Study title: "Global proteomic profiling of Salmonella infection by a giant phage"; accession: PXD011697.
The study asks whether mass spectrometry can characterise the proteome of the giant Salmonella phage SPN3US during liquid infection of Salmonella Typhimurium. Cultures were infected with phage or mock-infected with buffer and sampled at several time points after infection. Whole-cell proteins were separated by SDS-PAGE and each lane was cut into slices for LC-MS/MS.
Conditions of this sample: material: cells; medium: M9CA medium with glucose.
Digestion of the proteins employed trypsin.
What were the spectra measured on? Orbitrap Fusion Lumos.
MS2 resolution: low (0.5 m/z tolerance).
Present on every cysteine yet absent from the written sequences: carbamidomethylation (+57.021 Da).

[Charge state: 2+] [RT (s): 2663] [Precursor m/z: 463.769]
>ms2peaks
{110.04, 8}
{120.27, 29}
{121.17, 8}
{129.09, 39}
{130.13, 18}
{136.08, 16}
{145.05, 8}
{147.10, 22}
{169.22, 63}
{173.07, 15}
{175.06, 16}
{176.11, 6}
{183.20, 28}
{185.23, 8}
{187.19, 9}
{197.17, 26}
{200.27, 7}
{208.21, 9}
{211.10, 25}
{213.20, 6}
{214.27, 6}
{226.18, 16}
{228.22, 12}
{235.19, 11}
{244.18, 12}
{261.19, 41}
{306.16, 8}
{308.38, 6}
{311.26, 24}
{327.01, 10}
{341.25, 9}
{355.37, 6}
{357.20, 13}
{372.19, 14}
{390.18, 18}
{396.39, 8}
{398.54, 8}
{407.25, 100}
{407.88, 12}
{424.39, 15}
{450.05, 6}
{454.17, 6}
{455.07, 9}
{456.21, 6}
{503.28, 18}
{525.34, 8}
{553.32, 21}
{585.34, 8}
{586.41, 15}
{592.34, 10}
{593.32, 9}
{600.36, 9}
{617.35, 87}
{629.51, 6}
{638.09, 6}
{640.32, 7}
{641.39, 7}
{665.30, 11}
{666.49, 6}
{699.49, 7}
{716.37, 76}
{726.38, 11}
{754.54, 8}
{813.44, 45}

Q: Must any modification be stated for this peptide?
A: No, there is none to report.

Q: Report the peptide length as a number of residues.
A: 8 residues.

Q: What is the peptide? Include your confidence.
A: LPVNLENK [0.99]

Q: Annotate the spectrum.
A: y1-H2O 129.09 | y1 147.10 | a2 183.20 | b2 211.10 | y2 261.19 | y3-H2O 372.19 | y3 390.18 | y7++ or b4-NH3 407.25 | b4 424.39 | y4 503.28 | y5 617.35 | y6 716.37 | y7 813.44

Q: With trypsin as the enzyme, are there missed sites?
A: Zero missed sites.

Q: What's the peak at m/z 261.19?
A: m/z 261.19 is y2: the last 2 residues (NK), charge 1+.